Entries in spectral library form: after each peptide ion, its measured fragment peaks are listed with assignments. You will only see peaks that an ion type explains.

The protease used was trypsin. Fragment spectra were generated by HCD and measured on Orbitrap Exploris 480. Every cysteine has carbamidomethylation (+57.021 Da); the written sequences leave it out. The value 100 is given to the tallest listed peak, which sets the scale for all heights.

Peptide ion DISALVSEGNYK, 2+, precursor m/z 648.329
m=129.102;h=61.8 y_1-H2O+
m=136.076;h=26.6 Y immonium
m=147.113;h=22.3 y_1+
m=201.123;h=100.0 a_2+
m=229.118;h=34.7 b_2+
m=298.139;h=19.6 b_3-H2O+
m=369.177;h=23.9 b_4-H2O+
m=387.188;h=17.9 b_4+
m=697.315;h=56.4 y_6+
m=796.383;h=53.0 y_7+
m=909.467;h=29.8 y_8+
m=980.505;h=17.1 y_9+
m=1067.539;h=49.1 y_10+
Certainty: very strong

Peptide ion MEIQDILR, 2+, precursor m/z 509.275
m=104.053;h=53.7 M immonium
m=175.119;h=14.5 y_1+
m=233.096;h=44.7 a_2+
m=261.090;h=67.9 b_2+
m=516.316;h=25.8 y_4+
m=644.373;h=60.6 y_5+
m=757.455;h=100.0 y_6+
m=886.500;h=35.6 y_7+
Certainty: very strong